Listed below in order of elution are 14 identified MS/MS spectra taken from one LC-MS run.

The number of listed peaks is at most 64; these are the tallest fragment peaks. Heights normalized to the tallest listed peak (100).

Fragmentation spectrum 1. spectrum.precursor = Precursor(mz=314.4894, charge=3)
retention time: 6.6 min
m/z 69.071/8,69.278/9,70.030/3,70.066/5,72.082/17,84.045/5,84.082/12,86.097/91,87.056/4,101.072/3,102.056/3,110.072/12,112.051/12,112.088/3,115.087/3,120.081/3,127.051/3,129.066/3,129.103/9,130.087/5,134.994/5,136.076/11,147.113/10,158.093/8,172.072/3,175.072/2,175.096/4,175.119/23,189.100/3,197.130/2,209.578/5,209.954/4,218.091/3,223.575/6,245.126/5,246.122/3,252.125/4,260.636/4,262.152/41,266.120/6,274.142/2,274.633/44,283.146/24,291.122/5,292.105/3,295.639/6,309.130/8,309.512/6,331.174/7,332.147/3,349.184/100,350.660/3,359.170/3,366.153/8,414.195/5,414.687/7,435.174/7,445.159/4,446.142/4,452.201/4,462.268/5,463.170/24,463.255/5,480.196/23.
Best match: GNHGNISSR - 0.99
Theoretical neutral mass: 940.4475 Da; Precursor mass error: -1.2 ppm; From protein: 3-ketoacyl-CoA thiolase B, peroxisomal (Acaa1b, Q8VCH0)
Peak annotations:
349.184,y3
86.097,imm L/I
262.152,y2
463.170,b5-NH3
175.119,y1
480.196,b5
110.072,imm H
158.093,y1-NH3
309.130,b3
366.153,b4
331.174,y3-H2O
291.122,b3-H2O
245.126,y2-NH3
462.268,y4
452.201,a5
175.096,y3 2+
87.056,imm N
332.147,b7-NH3 2+
112.088,imm R-NH3
172.072,b2
292.105,b3-NH3
175.072,int(SS)

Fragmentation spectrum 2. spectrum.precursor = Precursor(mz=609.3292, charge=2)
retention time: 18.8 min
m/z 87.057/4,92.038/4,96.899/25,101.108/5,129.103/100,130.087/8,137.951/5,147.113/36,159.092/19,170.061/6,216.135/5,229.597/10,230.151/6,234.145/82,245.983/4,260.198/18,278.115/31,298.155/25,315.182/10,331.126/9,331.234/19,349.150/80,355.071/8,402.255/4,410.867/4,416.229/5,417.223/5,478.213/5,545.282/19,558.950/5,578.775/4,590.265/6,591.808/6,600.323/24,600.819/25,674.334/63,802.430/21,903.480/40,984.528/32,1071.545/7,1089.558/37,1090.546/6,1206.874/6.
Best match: KWTKPVEDSK - 0.99
Theoretical neutral mass: 1216.6452 Da; Precursor mass error: -1.1 ppm; From protein: NADH dehydrogenase (Ubiquinone) flavoprotein 3 (Ndufv3, Q91WP8)
Peak annotations:
129.103,y1-H2O
234.145,y2
674.334,y6
903.480,y8
1089.558,y9
147.113,y1
298.155,b2-NH3
600.819,parent-NH3 2+
600.323,parent-H2O 2+
802.430,y7
159.092,imm W
545.282,y9 2+
315.182,b2
130.087,y1-NH3
1071.545,b9
230.151,int(TK)
478.213,y4
216.135,y2-H2O
416.229,b3
101.108,a1

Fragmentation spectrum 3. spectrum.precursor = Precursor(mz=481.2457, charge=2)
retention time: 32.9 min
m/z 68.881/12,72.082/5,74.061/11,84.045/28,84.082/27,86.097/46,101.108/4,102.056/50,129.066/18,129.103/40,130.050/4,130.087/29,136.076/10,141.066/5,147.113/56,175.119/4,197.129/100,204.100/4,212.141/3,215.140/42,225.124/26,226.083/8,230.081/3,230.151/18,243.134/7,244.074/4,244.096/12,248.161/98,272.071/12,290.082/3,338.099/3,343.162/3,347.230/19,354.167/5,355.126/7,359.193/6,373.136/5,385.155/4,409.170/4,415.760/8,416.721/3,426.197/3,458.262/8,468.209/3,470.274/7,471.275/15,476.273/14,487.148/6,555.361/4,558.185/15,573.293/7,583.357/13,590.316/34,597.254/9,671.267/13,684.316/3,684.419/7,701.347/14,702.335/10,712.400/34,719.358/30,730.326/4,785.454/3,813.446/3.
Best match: ELENEVTK - 0.99
Theoretical neutral mass: 960.4764 Da; Precursor mass error: +0.5 ppm; From protein: Bone marrow stromal antigen 2 (Bst2, Q8R2Q8)
Peak annotations:
248.161,y2
147.113,y1
102.056,a1
86.097,imm L/I
215.140,a2
129.103,y1-H2O
590.316,y5
719.358,y6
130.087,y1-NH3
84.045,imm E-H2O
84.082,imm K-NH3
225.124,b2-H2O
347.230,y3
230.151,y2-H2O
476.273,y4
701.347,y6-H2O
244.096,int(EN)
74.061,imm T
702.335,y6-NH3
597.254,b5-H2O
458.262,y4-H2O
226.083,int(EN-H2O)
355.126,int(ENE-H2O)
243.134,b2
573.293,y5-NH3
354.167,b3-H2O
373.136,int(ENE)
72.082,imm V
101.108,imm K
468.209,b4-H2O
343.162,int(NEV)
416.721,y7 2+
Probable second peptide in the scan: ERALLETK, charge 2, m/z 480.28; its peaks: b4 470.274, b5 583.357, b6 712.400, b7 813.446

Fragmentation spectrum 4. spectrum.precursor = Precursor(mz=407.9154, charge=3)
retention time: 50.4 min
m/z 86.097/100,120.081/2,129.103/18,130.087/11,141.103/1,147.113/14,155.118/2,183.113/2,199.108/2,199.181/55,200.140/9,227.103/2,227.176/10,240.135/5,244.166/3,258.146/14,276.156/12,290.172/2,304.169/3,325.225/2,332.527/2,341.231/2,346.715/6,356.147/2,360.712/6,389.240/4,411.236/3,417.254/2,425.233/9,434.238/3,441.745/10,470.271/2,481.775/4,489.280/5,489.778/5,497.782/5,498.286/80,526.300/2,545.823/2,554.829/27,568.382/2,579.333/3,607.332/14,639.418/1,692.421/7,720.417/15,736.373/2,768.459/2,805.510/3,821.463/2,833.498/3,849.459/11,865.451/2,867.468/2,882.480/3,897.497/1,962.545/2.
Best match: LIIAREHIEK - 0.99
Theoretical neutral mass: 1220.7241 Da; Precursor mass error: +0.2 ppm; From protein: Medium-chain specific acyl-CoA dehydrogenase, mitochondrial (Acadm, P45952)
Peak annotations:
86.097,imm L/I
498.286,y8 2+
199.181,a2
554.829,y9 2+
129.103,y1-H2O
147.113,y1
258.146,y2-H2O
276.156,y2
130.087,y1-NH3
441.745,y7 2+
227.176,b2
489.778,y8-NH3 2+
489.280,y8-H2O 2+
389.240,y3
833.498,b7
882.480,y7
805.510,a7
417.254,b7 2+
332.527,y8 3+
341.231,int(IAR)
545.823,y9-H2O 2+
865.451,y7-NH3
470.271,int(IARE)
526.300,y4

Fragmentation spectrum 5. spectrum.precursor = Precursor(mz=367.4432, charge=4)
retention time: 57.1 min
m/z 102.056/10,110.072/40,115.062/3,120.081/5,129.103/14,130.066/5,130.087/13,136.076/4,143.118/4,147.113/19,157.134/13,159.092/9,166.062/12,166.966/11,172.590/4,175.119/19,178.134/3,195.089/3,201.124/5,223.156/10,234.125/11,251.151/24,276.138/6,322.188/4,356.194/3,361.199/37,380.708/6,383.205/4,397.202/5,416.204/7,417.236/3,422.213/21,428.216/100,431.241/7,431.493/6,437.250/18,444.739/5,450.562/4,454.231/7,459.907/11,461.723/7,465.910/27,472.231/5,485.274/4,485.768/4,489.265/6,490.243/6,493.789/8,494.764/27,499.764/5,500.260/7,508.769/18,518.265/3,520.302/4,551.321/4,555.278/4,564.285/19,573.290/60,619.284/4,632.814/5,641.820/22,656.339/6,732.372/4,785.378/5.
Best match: ALHEQRLEEWR - 0.99
Theoretical neutral mass: 1465.7426 Da; Precursor mass error: +0.7 ppm; From protein: Complex I assembly factor TIMMDC1, mitochondrial (Timmdc1, Q8BUY5)
Peak annotations:
428.216,y9 3+
573.290,y8 2+
110.072,imm H
361.199,y2
465.910,y10 3+
251.151,int(LH)
641.820,y9 2+
175.119,y1
564.285,y8-H2O 2+
508.769,y7 2+
157.134,a2
223.156,int(LH-CO)
102.056,imm E
159.092,imm W
500.260,y7-NH3 2+
489.265,b8 2+
490.243,y3
499.764,y7-H2O 2+
632.814,y9-H2O 2+
444.739,y6 2+
472.231,y3-H2O
619.284,y4
172.590,y2-NH3 2+
732.372,y5
322.188,b3

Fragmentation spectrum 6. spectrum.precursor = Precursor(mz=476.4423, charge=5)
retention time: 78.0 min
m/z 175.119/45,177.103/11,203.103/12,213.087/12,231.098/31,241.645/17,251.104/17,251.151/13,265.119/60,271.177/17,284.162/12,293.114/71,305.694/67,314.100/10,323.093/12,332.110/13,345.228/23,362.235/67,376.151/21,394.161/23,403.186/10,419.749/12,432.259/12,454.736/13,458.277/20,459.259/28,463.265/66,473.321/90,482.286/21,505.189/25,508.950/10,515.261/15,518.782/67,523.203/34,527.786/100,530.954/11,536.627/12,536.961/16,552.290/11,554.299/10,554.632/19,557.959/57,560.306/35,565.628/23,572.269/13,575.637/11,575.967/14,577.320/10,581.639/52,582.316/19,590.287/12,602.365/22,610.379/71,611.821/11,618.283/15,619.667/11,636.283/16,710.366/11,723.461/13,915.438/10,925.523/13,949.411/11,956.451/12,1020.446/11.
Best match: YETELAM[Oxidation]RQSVESDIHGLRK - 0.99
Theoretical neutral mass: 2377.1696 Da; Precursor mass error: +2.3 ppm; From protein: Keratin, type I cytoskeletal 18 (Krt18, P05784)
Peak annotations:
527.786,y9 2+
473.321,y4
293.114,b2
610.379,y5
362.235,y6 2+
518.782,y9-H2O 2+
305.694,y5 2+
463.265,y8 2+
265.119,a2
557.959,y14 3+
581.639,y15 3+
523.203,b4
231.098,int(ET)
505.189,b4-H2O
394.161,b3
376.151,b3-H2O
636.283,b5
618.283,b5-H2O
723.461,y6
251.151,int(IH)
332.110,int(ESD)
925.523,y8
203.103,int(ET-CO)
213.087,int(ET-H2O)
419.749,y7 2+
403.186,int(SVES)
314.100,int(ESD-H2O)
577.320,y10 2+
508.950,y13 3+

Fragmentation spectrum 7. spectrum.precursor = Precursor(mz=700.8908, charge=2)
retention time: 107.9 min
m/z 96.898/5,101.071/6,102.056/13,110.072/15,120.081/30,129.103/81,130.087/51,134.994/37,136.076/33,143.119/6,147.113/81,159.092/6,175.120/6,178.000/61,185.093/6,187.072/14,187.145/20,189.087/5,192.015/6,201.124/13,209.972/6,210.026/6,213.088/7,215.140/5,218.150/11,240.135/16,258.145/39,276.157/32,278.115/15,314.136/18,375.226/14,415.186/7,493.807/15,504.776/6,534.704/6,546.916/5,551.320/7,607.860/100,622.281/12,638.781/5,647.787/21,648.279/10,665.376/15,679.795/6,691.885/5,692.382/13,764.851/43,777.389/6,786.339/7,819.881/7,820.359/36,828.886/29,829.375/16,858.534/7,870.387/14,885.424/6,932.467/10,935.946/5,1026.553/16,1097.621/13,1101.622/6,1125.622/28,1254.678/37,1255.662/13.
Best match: ADLDQLRLTVEK - 0.99
Theoretical neutral mass: 1399.7671 Da; Precursor mass error: -0.0 ppm; From protein: Inositol 1,4,5-trisphosphate-gated calcium channel ITPR2 (Itpr2, Q9Z329)
Peak annotations:
607.860,y10 2+
129.103,y1-H2O
147.113,y1
130.087,y1-NH3
258.145,y2-H2O
1254.678,b11
276.157,y2
1125.622,b10
187.145,int(LT-CO)
1026.553,b9
493.807,y8 2+
665.376,y11 2+
187.072,b2
375.226,y3
102.056,imm E
201.124,int(TV)
692.382,parent-NH3 2+
858.534,y7
415.186,b4
551.320,y9 2+
1101.622,y9
504.776,b9-H2O 2+
101.071,imm Q
215.140,int(LT)
691.885,parent-H2O 2+

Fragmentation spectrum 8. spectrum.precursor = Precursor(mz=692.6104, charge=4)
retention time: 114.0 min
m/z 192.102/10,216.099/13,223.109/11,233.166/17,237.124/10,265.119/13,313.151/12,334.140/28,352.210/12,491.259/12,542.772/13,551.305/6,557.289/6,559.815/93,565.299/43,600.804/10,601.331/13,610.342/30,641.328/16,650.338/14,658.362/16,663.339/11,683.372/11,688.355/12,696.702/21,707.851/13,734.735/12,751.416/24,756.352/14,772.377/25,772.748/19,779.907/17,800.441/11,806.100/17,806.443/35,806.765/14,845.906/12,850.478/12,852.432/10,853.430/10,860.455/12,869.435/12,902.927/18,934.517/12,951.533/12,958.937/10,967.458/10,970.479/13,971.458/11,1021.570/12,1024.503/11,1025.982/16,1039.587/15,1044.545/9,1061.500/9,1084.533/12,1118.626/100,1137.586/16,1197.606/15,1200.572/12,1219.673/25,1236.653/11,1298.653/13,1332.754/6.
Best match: TSYTNLDGRC[Carbamidomethyl]PGLLTPSQIKPGTYK - 0.90
Theoretical neutral mass: 2766.4011 Da; Precursor mass error: +4.1 ppm; From protein: 5-hydroxyisourate hydrolase (Urah, Q9CRB3)
Peak annotations:
1118.626,y10
559.815,y10 2+
565.299,y5
610.342,y11 2+
334.140,b3-H2O
1219.673,y11
696.702,y19 3+
806.100,y22 3+
658.362,y18 3+
265.119,int(YT)
601.331,y11-H2O 2+
216.099,int(TN)
860.455,y23 3+
1021.570,y9
313.151,int(PSQ)
688.355,parent-NH3 4+
237.124,int(YT-CO)
1044.545,y19 2+
551.305,y10-NH3 2+
1332.754,y12

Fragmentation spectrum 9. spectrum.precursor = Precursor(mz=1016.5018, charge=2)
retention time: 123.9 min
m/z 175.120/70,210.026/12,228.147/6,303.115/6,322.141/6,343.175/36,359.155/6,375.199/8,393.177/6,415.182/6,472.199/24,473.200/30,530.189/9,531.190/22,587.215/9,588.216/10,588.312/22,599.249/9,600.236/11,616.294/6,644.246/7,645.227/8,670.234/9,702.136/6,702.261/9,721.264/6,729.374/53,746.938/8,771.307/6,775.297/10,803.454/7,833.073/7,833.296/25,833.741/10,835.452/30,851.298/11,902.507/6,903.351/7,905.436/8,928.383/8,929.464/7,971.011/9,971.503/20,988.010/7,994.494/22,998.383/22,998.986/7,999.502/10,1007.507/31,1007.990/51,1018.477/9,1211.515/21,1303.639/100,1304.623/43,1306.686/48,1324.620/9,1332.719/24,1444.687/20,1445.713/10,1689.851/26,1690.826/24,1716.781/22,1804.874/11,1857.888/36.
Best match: ARDC[Carbamidomethyl]LIPMGITSENVAER - 0.90
Theoretical neutral mass: 2030.9877 Da; Precursor mass error: +0.6 ppm; From protein: 3-ketoacyl-CoA thiolase B, peroxisomal (Acaa1b, Q8VCH0)
Peak annotations:
1303.639,y12
175.120,y1
729.374,b6
1007.990,parent-NH3 2+
343.175,b3
1857.888,b17
1007.507,parent-H2O 2+
1689.851,y15
588.312,y5
1444.687,b13
1804.874,y16
905.436,y8
375.199,y3
228.147,b2
616.294,b5

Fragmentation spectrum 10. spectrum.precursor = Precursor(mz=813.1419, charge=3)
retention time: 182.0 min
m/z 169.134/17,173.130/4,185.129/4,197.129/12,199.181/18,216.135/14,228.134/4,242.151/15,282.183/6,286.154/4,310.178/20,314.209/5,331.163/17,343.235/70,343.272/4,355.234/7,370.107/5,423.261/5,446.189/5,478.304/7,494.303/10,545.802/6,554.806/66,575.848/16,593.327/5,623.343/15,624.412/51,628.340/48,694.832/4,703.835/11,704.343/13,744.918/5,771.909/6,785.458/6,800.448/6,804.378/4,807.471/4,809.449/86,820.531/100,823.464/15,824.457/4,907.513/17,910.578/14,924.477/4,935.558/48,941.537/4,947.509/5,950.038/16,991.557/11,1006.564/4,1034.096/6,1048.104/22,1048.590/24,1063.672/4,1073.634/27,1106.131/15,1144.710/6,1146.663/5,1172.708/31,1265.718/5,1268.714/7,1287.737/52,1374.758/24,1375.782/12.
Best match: LLSLLRDVYVDSKDPVPALPVK - 0.99
Theoretical neutral mass: 2436.3992 Da; Precursor mass error: +1.9 ppm; From protein: NADH dehydrogenase [ubiquinone] 1 alpha subcomplex assembly factor 4 (Ndufaf4, Q9D1H6)
Peak annotations:
820.531,y8
809.449,b14 2+
343.235,y3
1287.737,b11
624.412,y6
935.558,y9
1172.708,b10
1073.634,b9
1374.758,b12
1048.104,b19 2+
199.181,a2
331.163,int(DSK)
169.134,int(PV-CO)
907.513,b16 2+
575.848,y11 2+
1106.131,y20 2+
910.578,b8
216.135,int(SK)
197.129,int(PV)
991.557,b18 2+
478.304,int(PVPAL)
1144.710,a10
800.448,b14-H2O 2+
282.183,int(PAL)
1265.718,y12
446.189,int(DSKD)
314.209,b3
185.129,int(AL)
807.471,parent-NH3 3+

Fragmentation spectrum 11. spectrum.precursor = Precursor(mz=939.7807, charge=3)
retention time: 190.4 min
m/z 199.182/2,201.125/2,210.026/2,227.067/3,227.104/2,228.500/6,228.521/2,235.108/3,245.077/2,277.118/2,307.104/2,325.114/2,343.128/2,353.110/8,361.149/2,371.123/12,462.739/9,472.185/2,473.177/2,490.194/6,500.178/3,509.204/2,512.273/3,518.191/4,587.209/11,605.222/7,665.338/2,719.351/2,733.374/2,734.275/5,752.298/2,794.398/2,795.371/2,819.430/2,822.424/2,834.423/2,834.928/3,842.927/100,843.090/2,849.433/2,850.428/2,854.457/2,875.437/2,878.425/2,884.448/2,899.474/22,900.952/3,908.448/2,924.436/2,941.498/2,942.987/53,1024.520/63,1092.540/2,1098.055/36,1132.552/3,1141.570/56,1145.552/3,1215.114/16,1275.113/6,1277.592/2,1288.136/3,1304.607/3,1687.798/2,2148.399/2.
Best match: EDGSFSFYSLPSGGYTVVPFYRGER - 0.90
Theoretical neutral mass: 2816.3082 Da; Precursor mass error: +4.3 ppm; From protein: BOS complex subunit NOMO1 (Nomo1, Q6GQT9)
Peak annotations:
842.927,y15 2+
1024.520,y18 2+
1141.570,y20 2+
942.987,y17 2+
1098.055,y19 2+
899.474,y16 2+
1215.114,y21 2+
371.123,b4-H2O
462.739,y7 2+
605.222,b6-H2O
518.191,b5-H2O
227.067,b2-H2O
235.108,int(SF)
512.273,y8 2+
834.928,y15-NH3 2+ iso1
794.398,y14 2+
201.125,int(SL)
834.423,y15-NH3 2+
245.077,b2
752.298,b7-H2O

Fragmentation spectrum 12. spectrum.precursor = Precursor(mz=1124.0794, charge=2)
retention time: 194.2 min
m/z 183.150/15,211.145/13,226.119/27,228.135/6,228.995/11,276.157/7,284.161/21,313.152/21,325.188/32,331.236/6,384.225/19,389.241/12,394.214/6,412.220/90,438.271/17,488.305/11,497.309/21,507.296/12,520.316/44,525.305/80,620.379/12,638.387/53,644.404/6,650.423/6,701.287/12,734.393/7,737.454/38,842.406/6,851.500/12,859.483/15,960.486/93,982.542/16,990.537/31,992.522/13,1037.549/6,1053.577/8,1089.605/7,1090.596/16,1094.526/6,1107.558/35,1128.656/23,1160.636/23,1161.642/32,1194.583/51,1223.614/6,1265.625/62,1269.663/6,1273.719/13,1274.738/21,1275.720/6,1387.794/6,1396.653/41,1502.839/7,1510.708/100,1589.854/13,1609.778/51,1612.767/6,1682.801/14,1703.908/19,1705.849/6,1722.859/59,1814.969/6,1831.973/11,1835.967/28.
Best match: SPQVILVNMASFPEC[Carbamidomethyl]TAAAIK - 0.99
Theoretical neutral mass: 2246.1439 Da; Precursor mass error: +0.1 ppm; From protein: Ribosome-recycling factor, mitochondrial (Mrrf, Q9D6S7)
Peak annotations:
1510.708,y14
960.486,y9
412.220,b4
525.305,b5
1265.625,y12
1722.859,y16
638.387,b6
1609.778,y15
1194.583,y11
1396.653,y13
737.454,b7
1107.558,y10
325.188,int(PQV)
226.119,int(PQ)
313.152,b3
497.309,a5
384.225,a4
438.271,int(PQVI)
982.542,b9
507.296,b5-H2O
620.379,b6-H2O
851.500,b8
1053.577,b10
734.393,y7
1705.849,y16-NH3
394.214,b4-H2O
331.236,y3
228.135,int(QV)
650.423,int(PQVILV)
1269.663,b12-H2O

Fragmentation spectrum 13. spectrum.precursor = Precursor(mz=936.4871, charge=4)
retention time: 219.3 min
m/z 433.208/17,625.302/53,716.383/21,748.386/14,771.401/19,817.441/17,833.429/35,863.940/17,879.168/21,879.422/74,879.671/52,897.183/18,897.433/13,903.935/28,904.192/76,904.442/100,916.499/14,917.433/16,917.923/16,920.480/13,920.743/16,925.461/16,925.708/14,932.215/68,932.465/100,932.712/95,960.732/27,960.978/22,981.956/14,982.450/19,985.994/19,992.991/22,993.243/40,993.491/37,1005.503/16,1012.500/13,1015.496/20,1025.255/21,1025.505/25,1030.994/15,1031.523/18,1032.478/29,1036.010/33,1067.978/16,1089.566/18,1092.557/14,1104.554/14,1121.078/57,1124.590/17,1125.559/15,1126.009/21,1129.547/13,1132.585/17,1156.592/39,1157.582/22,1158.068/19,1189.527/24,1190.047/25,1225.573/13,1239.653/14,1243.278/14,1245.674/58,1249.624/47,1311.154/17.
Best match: FGLDLKLEDTLWAGLTDQHVKLPM[Oxidation]GMTAENLAAK - 0.85; else other - 0.15
Theoretical neutral mass: 3741.9110 Da; Precursor mass error: +2.2 ppm; From protein: 3-ketoacyl-CoA thiolase, mitochondrial (Acaa2, Q8BWT1)
Peak annotations:
932.465,parent-NH3 4+ iso1
932.712,parent-NH3 4+ iso2
932.215,parent-NH3 4+
1245.674,b11
1121.078,y21 2+
625.302,y12 2+
1249.624,y23 2+
1156.592,y22 2+
833.429,y23 3+
1036.010,y19 2+
716.383,y7
771.401,y22 3+
1031.523,b9
1124.590,y22-CH4SO 2+
817.441,y8
433.208,b4
863.940,y16 2+
1132.585,b10
1005.503,y10
916.499,b8
1092.557,y20 2+
920.480,parent-CH4SO 4+

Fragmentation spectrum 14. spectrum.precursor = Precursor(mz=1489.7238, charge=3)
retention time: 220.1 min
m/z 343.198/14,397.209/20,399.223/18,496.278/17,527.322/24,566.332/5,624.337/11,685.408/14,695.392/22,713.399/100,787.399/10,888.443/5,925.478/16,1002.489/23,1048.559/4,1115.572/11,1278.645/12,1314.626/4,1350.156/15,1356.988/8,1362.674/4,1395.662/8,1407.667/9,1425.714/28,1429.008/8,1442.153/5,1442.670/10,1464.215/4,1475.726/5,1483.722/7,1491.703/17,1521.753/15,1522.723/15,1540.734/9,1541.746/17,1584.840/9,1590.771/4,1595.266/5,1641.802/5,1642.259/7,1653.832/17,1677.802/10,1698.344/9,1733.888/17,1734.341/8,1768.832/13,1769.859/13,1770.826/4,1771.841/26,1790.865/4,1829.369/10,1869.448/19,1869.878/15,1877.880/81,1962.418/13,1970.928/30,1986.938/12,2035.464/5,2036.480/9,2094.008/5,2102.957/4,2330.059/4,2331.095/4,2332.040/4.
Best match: ALVDKWPDFNTVVVRPQEQEMTDDLDFYINTYQVYSK - 0.99
Theoretical neutral mass: 4466.1417 Da; Precursor mass error: +1.8 ppm; From protein: Glycine N-acyltransferase (Glyat, Q91XE0)
Peak annotations:
713.399,b6
1877.880,y31 2+
1970.928,y32 2+
1425.714,y11
1771.841,y29 2+
527.322,b5
1002.489,y8
695.392,b6-H2O
397.209,y3
399.223,b4
1653.832,y13
1491.703,y24 2+
496.278,y4
925.478,b8
1521.753,b26 2+
1350.156,b23 2+
1522.723,y12-H2O
685.408,a6
343.198,int(VDK)
1768.832,y14
1962.418,y32-NH3 2+
1278.645,y10
1115.572,y9
624.337,y5
787.399,y6
1829.369,y30 2+
1407.667,b24 2+
1584.840,b14
1540.734,y12
1483.722,parent-H2O 3+
1595.266,b27 2+
888.443,y7
1442.153,y23 2+
1590.771,y26 2+
1464.215,b25 2+

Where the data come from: Source species: Mus musculus. The protease used was trypsin. Setup: Q Exactive, HCD.